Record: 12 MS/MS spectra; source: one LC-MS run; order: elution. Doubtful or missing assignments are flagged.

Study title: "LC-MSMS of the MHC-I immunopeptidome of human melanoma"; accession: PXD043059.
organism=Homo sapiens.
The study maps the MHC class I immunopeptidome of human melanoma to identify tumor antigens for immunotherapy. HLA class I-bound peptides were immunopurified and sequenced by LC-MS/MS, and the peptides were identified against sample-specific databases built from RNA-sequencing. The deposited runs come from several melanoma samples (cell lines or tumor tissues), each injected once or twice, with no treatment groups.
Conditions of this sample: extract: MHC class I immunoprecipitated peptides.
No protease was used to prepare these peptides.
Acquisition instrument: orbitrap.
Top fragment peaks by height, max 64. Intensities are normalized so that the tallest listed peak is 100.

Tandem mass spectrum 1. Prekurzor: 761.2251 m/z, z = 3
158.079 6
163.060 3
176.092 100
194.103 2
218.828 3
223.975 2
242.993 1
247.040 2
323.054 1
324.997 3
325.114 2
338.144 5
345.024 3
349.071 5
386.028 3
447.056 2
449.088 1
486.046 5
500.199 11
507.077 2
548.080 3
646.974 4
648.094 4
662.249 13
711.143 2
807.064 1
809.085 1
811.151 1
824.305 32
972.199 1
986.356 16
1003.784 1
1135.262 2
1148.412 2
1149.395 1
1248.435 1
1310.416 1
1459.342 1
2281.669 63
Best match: unknown

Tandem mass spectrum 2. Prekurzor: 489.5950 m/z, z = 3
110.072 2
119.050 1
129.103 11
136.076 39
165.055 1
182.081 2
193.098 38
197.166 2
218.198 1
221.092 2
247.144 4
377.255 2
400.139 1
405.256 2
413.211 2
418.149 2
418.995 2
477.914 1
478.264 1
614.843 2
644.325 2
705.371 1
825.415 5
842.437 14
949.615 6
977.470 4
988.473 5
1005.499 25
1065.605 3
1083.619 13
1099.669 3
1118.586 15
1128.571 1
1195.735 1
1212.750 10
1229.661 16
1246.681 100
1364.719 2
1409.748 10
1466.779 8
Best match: GYKIYPGHGRRY
Conf.: 95%
Annotated peaks: Imm-H (110.072) | Imm-Y (136.076) | y1 (182.081) | a2 (193.098) | b2 (221.092) | y7-NH3^2 (413.211) | y11^2 (705.371) | y7-NH3 (825.415) | y7 (842.437) | y8-NH3 (988.473) | y8 (1005.499) | y9 (1118.586) | y10-NH3 (1229.661) | y10 (1246.681) | y11 (1409.748)

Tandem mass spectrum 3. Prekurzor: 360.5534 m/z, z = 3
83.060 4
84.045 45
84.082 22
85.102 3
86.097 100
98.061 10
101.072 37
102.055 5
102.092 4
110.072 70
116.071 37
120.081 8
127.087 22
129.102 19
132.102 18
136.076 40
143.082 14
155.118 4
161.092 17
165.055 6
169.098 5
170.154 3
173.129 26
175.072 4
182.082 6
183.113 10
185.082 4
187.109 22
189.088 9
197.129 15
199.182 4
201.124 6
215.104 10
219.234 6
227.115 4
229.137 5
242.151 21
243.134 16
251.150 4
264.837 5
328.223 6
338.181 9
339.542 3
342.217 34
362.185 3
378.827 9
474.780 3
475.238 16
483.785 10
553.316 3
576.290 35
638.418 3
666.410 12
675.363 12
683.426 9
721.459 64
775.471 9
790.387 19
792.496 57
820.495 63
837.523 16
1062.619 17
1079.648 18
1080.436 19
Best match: SRGRLLHQL
Conf.: 85%
Other candidates: something unlisted (15%)
Annotated peaks: Imm-Q-NH3 (84.045) | Imm-L/I (86.097) | Imm-Q (101.072) | Imm-H (110.072) | y1 (132.102) | b2-NH3 (227.115) | b4^2 (229.137) | y2-H2O (242.151) | y2-NH3 (243.134) | b6^2 (342.217) | b8^2 (474.780) | b5-NH3 (553.316) | b6-NH3 (666.410) | b6 (683.426) | a7 (792.496) | b7 (820.495) | parent (1079.648)

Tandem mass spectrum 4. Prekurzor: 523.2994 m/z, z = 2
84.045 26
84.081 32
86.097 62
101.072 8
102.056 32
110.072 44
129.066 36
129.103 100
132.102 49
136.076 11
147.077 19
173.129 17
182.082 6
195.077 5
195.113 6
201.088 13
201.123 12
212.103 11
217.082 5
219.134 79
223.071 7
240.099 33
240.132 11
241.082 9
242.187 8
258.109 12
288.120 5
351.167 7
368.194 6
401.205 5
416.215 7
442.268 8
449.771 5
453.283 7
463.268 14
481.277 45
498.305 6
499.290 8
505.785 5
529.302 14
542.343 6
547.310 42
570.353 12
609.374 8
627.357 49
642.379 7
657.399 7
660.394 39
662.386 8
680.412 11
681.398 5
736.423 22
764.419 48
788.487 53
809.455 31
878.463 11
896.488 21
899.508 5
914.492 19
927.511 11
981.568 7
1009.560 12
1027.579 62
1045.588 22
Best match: EQKLKAESL
Conf.: 95%
Annotated peaks: Imm-E-H2O (84.045) | Imm-K-NH3 (84.081) | Imm-L/I (86.097) | Imm-Q (101.072) | a1 (102.056) | y1 (132.102) | internal AE (201.088) | y2-H2O (201.123) | internal ES (217.082) | y2 (219.134) | b2-H2O (240.099) | b2-NH3 (241.082) | internal KL (242.187) | b2 (258.109) | internal AES (288.120) | b3-H2O (368.194) | y4-H2O (401.205) | internal KAES (416.215) | internal LKAE (442.268) | y8-H2O^2 (449.771) | b4-H2O (481.277) | b4 (499.290) | y5-H2O (529.302) | y5 (547.310) | b5-H2O (609.374) | y6-H2O (642.379) | y6 (660.394) | b6-H2O (680.412) | b6-NH3 (681.398) | y7 (788.487) | b7-H2O (809.455) | b8-H2O (896.488) | b8 (914.492) | parent (1045.588)

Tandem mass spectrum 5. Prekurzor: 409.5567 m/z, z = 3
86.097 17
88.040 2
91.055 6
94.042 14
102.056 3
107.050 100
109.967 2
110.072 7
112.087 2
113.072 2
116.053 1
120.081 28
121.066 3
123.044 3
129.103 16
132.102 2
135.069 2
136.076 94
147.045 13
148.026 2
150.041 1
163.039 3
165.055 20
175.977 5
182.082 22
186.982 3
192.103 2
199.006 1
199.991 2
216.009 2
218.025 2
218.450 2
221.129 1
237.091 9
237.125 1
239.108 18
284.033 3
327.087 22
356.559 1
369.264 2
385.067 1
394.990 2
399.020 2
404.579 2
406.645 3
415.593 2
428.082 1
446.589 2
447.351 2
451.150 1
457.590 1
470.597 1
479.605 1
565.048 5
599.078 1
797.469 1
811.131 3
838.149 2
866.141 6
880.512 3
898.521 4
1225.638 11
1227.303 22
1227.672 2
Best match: KVRVGQETFY
Conf.: 65%
Other candidates: something unlisted (35%)
Annotated peaks: Imm-E (102.056) | Imm-R-NH3 (112.087) | Imm-F (120.081) | Imm-Y (136.076) | y1 (182.082) | b7 (797.469) | b8-H2O (880.512) | b8 (898.521)

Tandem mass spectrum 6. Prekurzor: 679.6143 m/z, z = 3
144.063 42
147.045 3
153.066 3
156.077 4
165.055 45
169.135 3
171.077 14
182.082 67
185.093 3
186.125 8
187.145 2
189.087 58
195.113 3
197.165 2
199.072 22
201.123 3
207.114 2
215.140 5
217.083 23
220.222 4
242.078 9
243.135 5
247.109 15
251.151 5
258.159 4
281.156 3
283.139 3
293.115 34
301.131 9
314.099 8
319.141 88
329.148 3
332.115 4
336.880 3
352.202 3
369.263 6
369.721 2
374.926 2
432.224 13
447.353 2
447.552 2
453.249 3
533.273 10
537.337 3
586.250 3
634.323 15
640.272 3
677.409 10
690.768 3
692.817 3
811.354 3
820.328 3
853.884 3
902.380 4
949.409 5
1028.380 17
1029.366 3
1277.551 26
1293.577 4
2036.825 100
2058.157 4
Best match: not identified

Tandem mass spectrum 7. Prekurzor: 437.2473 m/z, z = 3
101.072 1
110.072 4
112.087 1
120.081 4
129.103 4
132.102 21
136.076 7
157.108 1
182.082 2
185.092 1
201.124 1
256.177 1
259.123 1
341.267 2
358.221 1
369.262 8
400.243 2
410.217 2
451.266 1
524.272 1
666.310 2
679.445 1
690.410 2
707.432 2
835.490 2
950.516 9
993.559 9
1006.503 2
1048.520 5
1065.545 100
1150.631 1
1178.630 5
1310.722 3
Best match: RSRPPLQDDLL
Conf.: 95%
Annotated peaks: Imm-Q (101.072) | Imm-R-NH3 (112.087) | y1 (132.102) | b3 (400.243) | b9-H2O^2 (524.272) | internal PPLQDD (666.310) | b6-NH3 (690.410) | b6 (707.432) | b7 (835.490) | b8 (950.516) | b9-NH3 (1048.520) | b9 (1065.545) | a10 (1150.631) | b10 (1178.630)

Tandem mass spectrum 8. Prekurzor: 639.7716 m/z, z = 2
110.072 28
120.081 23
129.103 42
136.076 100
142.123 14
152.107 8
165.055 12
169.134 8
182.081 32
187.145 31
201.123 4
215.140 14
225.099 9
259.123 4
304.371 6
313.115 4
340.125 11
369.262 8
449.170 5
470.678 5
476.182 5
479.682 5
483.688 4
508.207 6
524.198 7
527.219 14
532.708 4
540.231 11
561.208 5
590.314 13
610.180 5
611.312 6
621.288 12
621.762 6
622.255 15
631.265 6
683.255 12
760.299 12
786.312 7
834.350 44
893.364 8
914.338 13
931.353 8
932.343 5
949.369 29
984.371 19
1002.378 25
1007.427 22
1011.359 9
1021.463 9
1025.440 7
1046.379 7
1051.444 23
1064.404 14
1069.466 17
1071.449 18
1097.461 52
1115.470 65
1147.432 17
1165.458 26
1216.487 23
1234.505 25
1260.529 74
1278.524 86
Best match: no peptide assigned

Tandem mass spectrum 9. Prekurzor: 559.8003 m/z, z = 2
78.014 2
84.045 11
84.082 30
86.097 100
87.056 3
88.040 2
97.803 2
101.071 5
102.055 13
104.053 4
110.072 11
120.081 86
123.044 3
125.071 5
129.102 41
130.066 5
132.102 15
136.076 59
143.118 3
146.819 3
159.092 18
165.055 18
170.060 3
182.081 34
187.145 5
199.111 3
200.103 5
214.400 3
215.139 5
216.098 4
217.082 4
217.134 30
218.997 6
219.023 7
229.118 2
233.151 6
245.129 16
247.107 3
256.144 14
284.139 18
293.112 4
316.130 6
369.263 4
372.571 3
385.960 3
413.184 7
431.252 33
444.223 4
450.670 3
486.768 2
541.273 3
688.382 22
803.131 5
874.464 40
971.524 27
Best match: FPWEKPTTL
Conf.: 95%
Annotated peaks: Imm-E-H2O (84.045) | Imm-K-NH3 (84.082) | Imm-L/I (86.097) | Imm-E (102.055) | Imm-F (120.081) | y1 (132.102) | Imm-W (159.092) | y2-H2O (215.139) | a2 (217.134) | y2 (233.151) | b2 (245.129) | internal PW-CO (256.144) | internal PW (284.139) | internal WE (316.130) | internal PWE (413.184) | y4 (431.252) | internal WEK (444.223) | y6 (688.382) | y7 (874.464) | y8 (971.524)

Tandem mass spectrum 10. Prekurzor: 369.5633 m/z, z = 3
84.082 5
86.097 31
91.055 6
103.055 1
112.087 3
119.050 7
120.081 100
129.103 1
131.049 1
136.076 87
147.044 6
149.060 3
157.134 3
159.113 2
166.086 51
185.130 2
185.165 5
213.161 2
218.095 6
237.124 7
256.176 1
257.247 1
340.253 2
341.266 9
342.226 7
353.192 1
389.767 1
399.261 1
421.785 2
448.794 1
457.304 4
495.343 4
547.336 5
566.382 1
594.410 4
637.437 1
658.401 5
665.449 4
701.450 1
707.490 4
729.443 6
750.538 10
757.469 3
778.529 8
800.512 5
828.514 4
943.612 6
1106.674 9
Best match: none found

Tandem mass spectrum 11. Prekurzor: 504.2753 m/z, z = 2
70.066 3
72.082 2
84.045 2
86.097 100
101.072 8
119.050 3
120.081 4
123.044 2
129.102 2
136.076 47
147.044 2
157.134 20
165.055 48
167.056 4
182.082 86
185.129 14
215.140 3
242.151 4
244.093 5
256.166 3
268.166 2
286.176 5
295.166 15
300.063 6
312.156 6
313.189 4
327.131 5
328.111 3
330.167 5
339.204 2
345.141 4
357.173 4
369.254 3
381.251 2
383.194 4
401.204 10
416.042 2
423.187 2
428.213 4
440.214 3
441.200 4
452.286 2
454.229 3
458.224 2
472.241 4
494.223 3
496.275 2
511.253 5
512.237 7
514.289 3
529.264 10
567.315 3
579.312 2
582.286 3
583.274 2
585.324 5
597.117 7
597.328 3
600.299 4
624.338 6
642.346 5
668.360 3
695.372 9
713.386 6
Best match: ALQDTLALY
Conf.: 90%
Annotated peaks: Imm-Q-NH3 (84.045) | Imm-L/I (86.097) | Imm-Q (101.072) | Imm-Y (136.076) | a2 (157.134) | y1 (182.082) | b2 (185.129) | internal TL (215.140) | internal LQ (242.151) | internal QD (244.093) | internal TLA-H2O (268.166) | internal TLA (286.176) | y2 (295.166) | internal DTL-H2O (312.156) | b3 (313.189) | internal QDT-H2O (327.131) | internal DTL (330.167) | internal QDT (345.141) | internal DTLA (401.204) | b4 (428.213) | internal LQDT (458.224) | b5-H2O (511.253) | b5-NH3 (512.237) | b5 (529.264) | b6-H2O (624.338) | b6 (642.346) | b7 (713.386)

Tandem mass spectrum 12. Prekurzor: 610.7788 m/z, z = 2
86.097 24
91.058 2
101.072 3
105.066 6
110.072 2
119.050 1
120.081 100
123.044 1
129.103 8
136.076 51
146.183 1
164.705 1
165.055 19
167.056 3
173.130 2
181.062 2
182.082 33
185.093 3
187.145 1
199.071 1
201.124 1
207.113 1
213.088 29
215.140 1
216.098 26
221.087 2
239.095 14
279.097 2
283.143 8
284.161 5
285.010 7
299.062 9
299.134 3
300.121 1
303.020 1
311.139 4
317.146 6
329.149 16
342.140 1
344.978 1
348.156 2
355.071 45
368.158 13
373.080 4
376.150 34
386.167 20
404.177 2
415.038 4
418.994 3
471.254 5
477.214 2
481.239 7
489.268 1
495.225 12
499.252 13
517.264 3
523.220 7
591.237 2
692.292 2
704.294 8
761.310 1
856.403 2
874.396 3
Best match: SQTSIPDYFY
Conf.: 95%
Annotated peaks: Imm-L/I (86.097) | Imm-Q (101.072) | Imm-F (120.081) | Imm-Y (136.076) | internal SI-CO (173.130) | y1 (182.082) | internal PD-CO (185.093) | b2-NH3 (199.071) | internal SI (201.124) | internal PD (213.088) | b2 (216.098) | internal DY (279.097) | b3-H2O (299.134) | b3-NH3 (300.121) | y2-H2O (311.139) | b3 (317.146) | y2 (329.149) | internal PDY (376.150) | b4-H2O (386.167) | b4 (404.177) | a5 (489.268) | b5-H2O (499.252) | b5 (517.264) | internal PDYF (523.220) | y5 (704.294) | b8-H2O (874.396)